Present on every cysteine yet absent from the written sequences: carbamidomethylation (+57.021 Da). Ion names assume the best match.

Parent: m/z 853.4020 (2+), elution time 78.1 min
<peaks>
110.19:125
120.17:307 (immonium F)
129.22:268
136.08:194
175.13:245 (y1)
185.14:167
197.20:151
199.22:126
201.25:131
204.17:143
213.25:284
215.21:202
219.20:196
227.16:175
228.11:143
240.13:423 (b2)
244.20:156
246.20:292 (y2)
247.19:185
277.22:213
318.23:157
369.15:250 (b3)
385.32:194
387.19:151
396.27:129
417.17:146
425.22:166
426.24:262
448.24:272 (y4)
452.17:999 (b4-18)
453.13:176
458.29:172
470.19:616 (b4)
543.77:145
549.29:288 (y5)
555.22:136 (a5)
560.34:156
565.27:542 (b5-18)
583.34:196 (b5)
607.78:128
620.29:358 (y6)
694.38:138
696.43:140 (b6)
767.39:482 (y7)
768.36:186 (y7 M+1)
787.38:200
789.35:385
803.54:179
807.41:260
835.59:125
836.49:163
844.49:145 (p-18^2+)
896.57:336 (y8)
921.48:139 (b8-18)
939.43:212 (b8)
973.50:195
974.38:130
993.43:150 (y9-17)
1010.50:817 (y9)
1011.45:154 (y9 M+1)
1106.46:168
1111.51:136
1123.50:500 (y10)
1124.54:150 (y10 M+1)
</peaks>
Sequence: (-17.03)-QQETLLNEFATSDAR
Est. probability: 99%
Mods: cyclisation to pyroglutamate on the N-terminus
Formula: C72H112N20O28
Precursor mass error: -3.5 ppm
Matched intensity: 55%
Bond coverage: 12 of 14
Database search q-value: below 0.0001
Residues whose order the peaks leave open: Q1-Q2, S12-D13

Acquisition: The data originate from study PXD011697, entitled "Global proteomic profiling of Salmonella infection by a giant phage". Taxon: Salmonella phage SPN3US. Digestion was done with trypsin. Source instrument: Orbitrap Fusion Lumos. The fragment scans are low resolution (about ±0.5 m/z).